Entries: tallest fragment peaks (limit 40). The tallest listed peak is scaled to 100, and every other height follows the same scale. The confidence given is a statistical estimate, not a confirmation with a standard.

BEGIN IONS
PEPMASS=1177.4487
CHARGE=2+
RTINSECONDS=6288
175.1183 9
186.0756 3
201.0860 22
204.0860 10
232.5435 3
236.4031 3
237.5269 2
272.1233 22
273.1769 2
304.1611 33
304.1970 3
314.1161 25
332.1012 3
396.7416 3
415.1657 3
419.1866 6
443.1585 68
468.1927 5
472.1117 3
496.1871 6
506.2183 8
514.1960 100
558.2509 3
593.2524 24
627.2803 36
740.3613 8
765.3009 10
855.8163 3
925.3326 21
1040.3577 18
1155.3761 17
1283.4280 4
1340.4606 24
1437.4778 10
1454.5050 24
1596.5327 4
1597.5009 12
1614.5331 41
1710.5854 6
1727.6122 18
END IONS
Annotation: 175.1183 = y1, 201.0860 = int(AE), 272.1233 = int(AEA), 304.1611 = y2, 314.1161 = b3, 332.1012 = int(C(cam)NG), 415.1657 = a4, 419.1866 = y3, 443.1585 = b4, 496.1871 = b5-18, 506.2183 = y4, 514.1960 = b5, 593.2524 = y5, 627.2803 = b6, 740.3613 = b7, 765.3009 = y7, 925.3326 = y8, 1040.3577 = y9, 1155.3761 = y10, 1283.4280 = y11, 1340.4606 = y12, 1437.4778 = y13-17, 1454.5050 = y13, 1596.5327 = y14-18, 1597.5009 = y14-17, 1614.5331 = y14, 1710.5854 = y15-17, 1727.6122 = y15
Potential peptides: {"C(pyrocam)VAEALLC(cam)NGQDDC(cam)GDSSDER": "likely, 70%"}
Precursor neutral mass: 2352.883 Da

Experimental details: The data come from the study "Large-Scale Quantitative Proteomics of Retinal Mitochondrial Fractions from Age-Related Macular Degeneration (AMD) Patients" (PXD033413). Derived from Homo sapiens. The sample: material: retinal pigment epithelium, organelle-enriched fraction; clinical group: early AMD (Minnesota Grading System stage 2). The protease used was trypsin. Spectra from Orbitrap Fusion Lumos.